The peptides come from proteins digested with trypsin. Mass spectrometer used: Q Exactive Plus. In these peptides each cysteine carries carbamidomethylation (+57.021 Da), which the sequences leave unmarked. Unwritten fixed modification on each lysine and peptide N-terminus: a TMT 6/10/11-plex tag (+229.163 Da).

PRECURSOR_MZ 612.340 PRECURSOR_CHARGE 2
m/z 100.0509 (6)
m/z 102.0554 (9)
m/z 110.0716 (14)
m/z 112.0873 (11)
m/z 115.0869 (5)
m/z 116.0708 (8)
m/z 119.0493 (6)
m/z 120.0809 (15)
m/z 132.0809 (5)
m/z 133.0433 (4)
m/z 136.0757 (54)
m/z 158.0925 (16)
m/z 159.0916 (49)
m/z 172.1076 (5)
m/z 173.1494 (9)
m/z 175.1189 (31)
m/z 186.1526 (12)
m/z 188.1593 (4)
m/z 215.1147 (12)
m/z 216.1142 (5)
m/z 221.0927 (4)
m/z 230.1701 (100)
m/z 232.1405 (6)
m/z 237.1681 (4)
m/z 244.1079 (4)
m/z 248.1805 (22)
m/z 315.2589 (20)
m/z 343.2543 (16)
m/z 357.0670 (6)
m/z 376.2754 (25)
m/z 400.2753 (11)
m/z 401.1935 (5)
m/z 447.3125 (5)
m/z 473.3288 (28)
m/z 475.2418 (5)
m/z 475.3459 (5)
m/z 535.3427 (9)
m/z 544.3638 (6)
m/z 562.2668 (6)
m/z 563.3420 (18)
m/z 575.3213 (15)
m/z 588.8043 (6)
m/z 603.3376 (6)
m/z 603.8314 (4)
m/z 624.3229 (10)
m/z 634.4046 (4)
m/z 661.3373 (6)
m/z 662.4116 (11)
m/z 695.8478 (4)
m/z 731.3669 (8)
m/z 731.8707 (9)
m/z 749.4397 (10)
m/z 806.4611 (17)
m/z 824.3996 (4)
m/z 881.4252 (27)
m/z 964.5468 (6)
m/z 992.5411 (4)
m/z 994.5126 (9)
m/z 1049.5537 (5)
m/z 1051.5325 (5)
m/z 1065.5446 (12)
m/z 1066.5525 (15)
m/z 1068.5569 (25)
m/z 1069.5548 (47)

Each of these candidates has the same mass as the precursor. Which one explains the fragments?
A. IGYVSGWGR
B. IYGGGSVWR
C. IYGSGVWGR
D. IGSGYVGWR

Option: A; peptide: IGYVSGWGR.

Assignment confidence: near certain
Assigned peaks: 112.09 imm. R-NH3, 136.08 imm. Y, 158.09 y(1)-NH3, 159.09 imm. W, 175.12 y(1), 215.11 y(2)-NH3, 216.11 int(GW-CO), 221.09 int(GY), 230.17 whole tag, 232.14 y(2), 244.11 int(GW), 315.26 a(1), 343.25 b(1), 400.28 b(2), 401.19 y(3)-NH3, 475.24 y(4), 535.34 a(3), 563.34 b(3), 603.34 p-H2O++, 603.83 p-NH3++, 661.34 y(6), 662.41 b(4), 749.44 b(5), 806.46 b(6), 824.40 y(7), 881.43 y(8), 964.55 a(7), 992.54 b(7), 1049.55 b(8)